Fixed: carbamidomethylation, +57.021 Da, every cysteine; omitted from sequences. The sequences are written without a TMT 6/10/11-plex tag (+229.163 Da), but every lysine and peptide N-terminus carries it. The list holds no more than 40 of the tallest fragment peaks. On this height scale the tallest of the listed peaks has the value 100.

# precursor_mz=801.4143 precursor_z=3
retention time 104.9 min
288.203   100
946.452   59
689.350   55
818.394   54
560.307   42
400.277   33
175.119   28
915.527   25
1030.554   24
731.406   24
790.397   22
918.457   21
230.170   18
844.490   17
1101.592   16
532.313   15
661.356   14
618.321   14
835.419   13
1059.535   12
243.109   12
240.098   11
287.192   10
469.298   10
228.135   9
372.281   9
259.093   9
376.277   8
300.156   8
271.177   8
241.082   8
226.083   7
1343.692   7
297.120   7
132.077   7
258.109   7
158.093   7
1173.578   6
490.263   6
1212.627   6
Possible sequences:
- GLCEEQLNQADALLQSDIR: 99%
Modified residues: only the fixed ones
Bond coverage: 17 of 18
Protein: Plectin (Plec, Q9QXS1)
Location: 554-572
Protein's organism: Mus musculus
Measured neutral mass: 2401.221 Da
Peptide ends: one end was not made by the enzyme
Peak identities: 175.119 y1; 288.203 y2; 490.263 y4; 618.321 y5; 731.406 y6; 844.490 y7; 915.527 y8; 1030.554 y9; 1101.592 y10; 1343.692 y12; 287.192 b1; 400.277 b2; 560.307 b3; 689.350 b4; 818.394 b5; 946.452 b6; 1059.535 b7; 1173.578 b8; 158.093 y1-NH3; 271.177 y2-NH3; 1212.627 y11-NH3; 372.281 a2; 532.313 a3; 661.356 a4; 790.397 a5; 918.457 a6; 228.135 LN internal; 240.098 EQ-H2O internal; 241.082 EE-H2O internal; 243.109 NQ internal; 258.109 EQ internal; 259.093 EE internal; 300.156 DAL internal; 230.170 tag ion

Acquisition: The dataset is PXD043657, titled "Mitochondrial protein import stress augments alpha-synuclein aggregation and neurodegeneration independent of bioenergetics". Biological source: Mus musculus. Sample details: material: spinal cord, Triton X-100 insoluble fraction; extract: 0.5% Triton X-100 insoluble fraction. Enzyme: trypsin. Mass spectrometer: Orbitrap Fusion Lumos.